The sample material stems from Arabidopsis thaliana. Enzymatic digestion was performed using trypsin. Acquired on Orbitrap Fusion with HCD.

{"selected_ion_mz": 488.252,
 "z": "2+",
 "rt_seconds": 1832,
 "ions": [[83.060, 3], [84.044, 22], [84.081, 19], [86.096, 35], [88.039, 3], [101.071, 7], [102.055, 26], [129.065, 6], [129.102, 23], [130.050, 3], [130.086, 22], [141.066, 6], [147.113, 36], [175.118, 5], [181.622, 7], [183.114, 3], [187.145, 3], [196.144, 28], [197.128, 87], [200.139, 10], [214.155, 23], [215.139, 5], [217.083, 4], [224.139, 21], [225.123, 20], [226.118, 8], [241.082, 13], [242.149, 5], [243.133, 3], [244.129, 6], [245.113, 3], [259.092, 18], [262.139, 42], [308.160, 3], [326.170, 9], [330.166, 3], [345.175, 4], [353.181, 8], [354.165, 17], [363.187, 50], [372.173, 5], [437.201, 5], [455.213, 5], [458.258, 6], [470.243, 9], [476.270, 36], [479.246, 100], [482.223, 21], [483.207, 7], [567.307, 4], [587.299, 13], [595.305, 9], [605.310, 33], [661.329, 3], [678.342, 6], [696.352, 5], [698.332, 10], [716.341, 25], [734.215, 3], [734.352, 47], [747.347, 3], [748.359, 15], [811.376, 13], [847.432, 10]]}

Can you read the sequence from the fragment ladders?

For the precursor at m/z 488.252 in charge state 2+, the neutral mass is 974.489 Da.

From the C-terminus, the y series, with water plus one proton (19.018) as its origin:
y1 147.113: +128.095 = K
y2 262.139: +115.026 = D
y3 363.187: +101.048 = T
y4 476.270: +113.083 = L/I
y5 605.310: +129.040 = E
y6 734.352: +129.042 = E
y7 847.432: +113.080 = L/I
Interval from the last y ion to the full peptide (MH+): 128.06 = Q

QLEELTDK, calculated mass 974.492 Da, is the peptide that was matched. Note that the steps do not separate L from I.

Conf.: near certain
Fragment ions:
m/z 84.044: immonium E-H2O
m/z 84.081: immonium K-NH3
m/z 86.096: immonium L/I
m/z 88.039: immonium D
m/z 101.071: a1+
m/z 102.055: immonium E
m/z 129.102: y1-H2O+
m/z 130.086: y1-NH3+
m/z 147.113: y1+
m/z 187.145: int(LT-CO)
m/z 197.128: int(LT-H2O)
m/z 214.155: a2+
m/z 215.139: int(LT)
m/z 217.083: int(TD)
m/z 224.139: b2-H2O+
m/z 225.123: b2-NH3+
m/z 241.082: int(EE-H2O)
m/z 242.149: b2+
m/z 243.133: int(LE)
m/z 244.129: y2-H2O+
m/z 245.113: y2-NH3+
m/z 259.092: int(EE)
m/z 262.139: y2+
m/z 330.166: int(LTD)
m/z 345.175: y3-H2O+
m/z 353.181: b3-H2O+
m/z 354.165: b3-NH3+
m/z 363.187: y3+
m/z 372.173: int(LEE)
m/z 458.258: y4-H2O+
m/z 476.270: y4+
m/z 479.246: precursor-H2O++
m/z 482.223: b4-H2O+
m/z 483.207: b4-NH3+
m/z 587.299: y5-H2O+
m/z 595.305: b5-H2O+
m/z 605.310: y5+
m/z 696.352: b6-H2O+
m/z 716.341: y6-H2O+
m/z 734.352: y6+
m/z 811.376: b7-H2O+
m/z 847.432: y7+